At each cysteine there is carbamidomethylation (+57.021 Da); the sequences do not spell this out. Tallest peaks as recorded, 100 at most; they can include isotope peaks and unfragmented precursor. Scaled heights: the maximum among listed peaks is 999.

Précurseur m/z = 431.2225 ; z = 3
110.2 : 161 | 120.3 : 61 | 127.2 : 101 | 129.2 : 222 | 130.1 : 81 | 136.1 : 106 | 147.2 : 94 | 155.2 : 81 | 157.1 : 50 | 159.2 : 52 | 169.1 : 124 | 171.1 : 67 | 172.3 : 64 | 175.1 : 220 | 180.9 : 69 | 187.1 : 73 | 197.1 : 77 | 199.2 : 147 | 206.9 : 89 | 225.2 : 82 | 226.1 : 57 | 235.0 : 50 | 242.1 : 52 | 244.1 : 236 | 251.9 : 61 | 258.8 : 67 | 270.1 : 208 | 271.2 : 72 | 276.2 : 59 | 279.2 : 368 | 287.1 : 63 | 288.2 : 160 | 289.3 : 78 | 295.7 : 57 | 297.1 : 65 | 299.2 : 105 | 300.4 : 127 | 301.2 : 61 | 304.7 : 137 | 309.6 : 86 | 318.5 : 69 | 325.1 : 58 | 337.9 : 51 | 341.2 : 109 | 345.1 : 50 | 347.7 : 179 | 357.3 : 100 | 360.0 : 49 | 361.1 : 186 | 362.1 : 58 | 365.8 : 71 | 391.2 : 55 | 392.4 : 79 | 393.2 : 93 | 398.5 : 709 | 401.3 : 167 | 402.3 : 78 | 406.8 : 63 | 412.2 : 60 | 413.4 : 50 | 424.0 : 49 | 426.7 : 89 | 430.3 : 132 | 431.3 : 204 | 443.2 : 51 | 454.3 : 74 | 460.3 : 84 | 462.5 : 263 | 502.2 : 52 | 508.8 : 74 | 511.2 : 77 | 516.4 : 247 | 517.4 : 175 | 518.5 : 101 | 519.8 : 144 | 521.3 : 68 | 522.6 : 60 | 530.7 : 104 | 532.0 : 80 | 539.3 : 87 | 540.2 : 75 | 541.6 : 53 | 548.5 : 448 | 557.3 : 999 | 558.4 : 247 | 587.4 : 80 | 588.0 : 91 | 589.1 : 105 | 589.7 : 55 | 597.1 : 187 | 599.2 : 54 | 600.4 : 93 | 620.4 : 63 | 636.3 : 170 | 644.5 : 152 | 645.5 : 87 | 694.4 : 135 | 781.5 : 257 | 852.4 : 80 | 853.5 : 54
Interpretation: VPGDAASHPVWR (confidence 99%)
Modifications: none
Chemical formula: C58H86N18O16
Calculated monoisotopic mass: 1290.6469 Da
Precursor error: -1.0 ppm
Cleavages seen: 11 of 11
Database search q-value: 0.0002
Measured neutral mass: 1290.646 Da
Residues the ladder does not order: none
Identified fragments: 557.3 [y4], 398.5 [y11+++], 548.5 [y10++], 462.5 [y8++], 781.5 [y6], 558.4 [y4 13C], 175.1 [y1], 597.1 [y11++], 361.1 [y2], 110.2 [imm. H], 519.8 [y9++], 694.4 [y5], 169.1 [a2], 426.7 [y7++], 539.3 [y4-H2O or y10-H2O++], 460.3 [y3], 852.4 [y7], 511.2 [b6], 197.1 [b2], 362.1 [y2 13C], 391.2 [y6++], 853.5 [y7 13C], 159.2 [imm. W]

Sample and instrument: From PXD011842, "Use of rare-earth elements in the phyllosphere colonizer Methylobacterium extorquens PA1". The sample comes from Methylorubrum extorquens PA1. Conditions of this sample: strain: PA1; material: bacterial cells. Digest: trypsin. The instrument in this experiment was Orbitrap Fusion; ions were fragmented by HCD. Expect fragment mass errors of up to 0.5 m/z.